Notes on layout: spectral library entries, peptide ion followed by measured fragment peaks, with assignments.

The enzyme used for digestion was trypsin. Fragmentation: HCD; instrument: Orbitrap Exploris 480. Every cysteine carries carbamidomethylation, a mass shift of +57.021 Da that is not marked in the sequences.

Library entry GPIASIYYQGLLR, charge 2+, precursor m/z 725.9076
127.09 39 a2
129.10 22
136.08 6 Imm-Y
143.12 5
147.11 8
155.08 77 b2
173.13 5 internal SI-CO
175.12 9 y1
183.15 24 internal PI-CO
187.14 5
199.18 13 internal LL-CO
201.12 7 internal SI
211.14 18 internal PI
215.14 6
226.12 5
227.17 8 internal LL
240.17 19 a3
250.15 8 b3-H2O
260.20 5
268.16 35 b3
311.21 16 a4
324.23 17
337.19 5
339.20 20 b4
398.24 7 a5
405.25 6
408.22 7 b5-H2O
409.32 5
426.24 9 b5
433.24 9
437.31 9
458.31 10 y4
511.32 6
521.31 8 b6-H2O
545.33 6
586.37 12 y5
624.32 6
669.41 12
716.90 6 parent-H2O(2+)
717.41 6
749.43 38 y6
755.47 11
780.37 5
797.40 7
830.47 6
850.40 6
851.41 9
869.51 6
901.51 15
910.49 5
912.49 100 y7
950.47 9
1014.59 18
1023.51 6
1025.58 41 y8
1096.57 8
1112.61 100 y9
1127.68 7
1165.64 5 y10-H2O
1183.65 85 y10
1225.59 12
1240.76 5
1247.65 5
1296.73 17 y11
Confidence: 0.99

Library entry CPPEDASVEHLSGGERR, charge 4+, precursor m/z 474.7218
110.07 15 Imm-H
120.08 70
129.10 73
133.04 24 a1
136.08 41
139.09 11
147.11 11
157.13 82
159.08 19
167.08 12
175.12 33 y1
185.13 57
187.07 30
191.12 11
199.11 13
207.11 46
213.07 12
230.09 15 a2
235.11 10
244.16 16
258.11 21
265.20 15
300.15 17
304.50 10 y8(3+)
334.14 12
359.21 29
387.71 13 y7(2+)
410.45 18 y15(4+)
434.71 35 y16(4+)
434.96 30 y16(4+) 13C
443.26 18
453.23 52
456.24 27 y8(2+)
466.25 100
470.22 10 parent-H2O(4+)
470.47 22 parent-NH3(4+)
472.29 24
520.77 22 y9(2+)
526.76 73
530.77 14
546.93 45 y15(3+)
562.28 55
570.30 11 y10(2+)
573.30 13
579.28 10 y16(3+)
589.34 22
594.81 33
600.38 15
611.29 10
613.81 19 y11(2+)
619.79 90
649.34 17 y12(2+)
655.31 86
659.37 11
676.35 11
704.37 27
706.85 36 y13(2+)
715.40 13
771.37 28 y14(2+)
801.38 10
818.41 36
888.41 19
905.44 89
1052.51 18
Confidence: 0.98

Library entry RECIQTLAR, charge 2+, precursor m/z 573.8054
110.07 19
112.09 5 Imm-R-NH3
115.09 3
120.08 10
129.10 3
130.09 2
136.08 5
147.11 5
157.11 6 y1-H2O
158.09 7 y1-NH3
165.10 6
175.12 35 y1
227.10 2
229.13 10 y2-NH3
241.13 3
246.16 2 y2
259.11 4
276.13 3
286.15 2 b2
294.12 2
342.21 3 y3-NH3
344.17 3 b5(2+)
368.20 4
378.16 2
385.68 5 b6-H2O(2+)
386.18 2 b6-NH3(2+)
394.69 7 b6(2+)
395.18 7
413.19 11
427.73 4
436.73 21
491.76 4
492.25 2
528.30 4
539.28 4
543.29 3
544.28 7
544.79 4
551.79 12
556.29 3
556.78 4
559.26 3 b4
564.80 9 parent-H2O(2+)
565.18 2
565.29 100 parent-NH3(2+)
565.41 2
588.34 3 y5
638.35 4
687.33 5 b5
735.40 37
770.36 3 b6-H2O
771.34 2 b6-NH3
788.37 14 b6
854.45 6
861.46 9 y7
862.47 4
872.47 12
901.45 11 b7
944.51 7
955.46 2 b8-NH3
972.49 22 b8
990.50 17 y8
1087.54 10
1088.57 5
Confidence: 0.99

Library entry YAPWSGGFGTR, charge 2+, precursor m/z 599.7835
101.07 4
110.07 7
120.08 11 Imm-F
125.07 13
129.07 4
129.10 15
130.09 5
136.08 29 Imm-Y
141.10 3 internal AP-CO
145.10 3
147.11 14
159.09 6 Imm-W
169.10 7 internal AP
171.08 6
175.12 4 y1
185.16 3
187.11 15
189.09 7
203.12 5
207.11 20 a2
215.10 18
217.08 15
235.11 10 b2
252.11 3
256.14 27 internal PW-CO
284.14 29 internal PW
286.14 4
315.20 18
316.15 3
333.19 3 y3
371.17 5 internal PWS
425.70 3 y8-NH3(2+)
434.21 4 y8(2+)
473.73 12 y9-H2O(2+)
482.73 100 y9(2+)
509.30 3
518.25 5 y10(2+)
537.28 4 y5
567.31 3
594.30 18 y6
619.32 3
660.85 4
681.33 87 y7
685.38 3
696.35 4
732.41 3
737.36 5
742.38 11
756.42 4
791.91 6
811.38 9
827.46 7
841.44 3
849.41 3
867.41 39 y8
912.43 8
917.51 3
918.52 4
947.49 4
964.47 37 y9
983.47 9
1017.58 3
1098.49 9
1169.55 5
Confidence: 0.99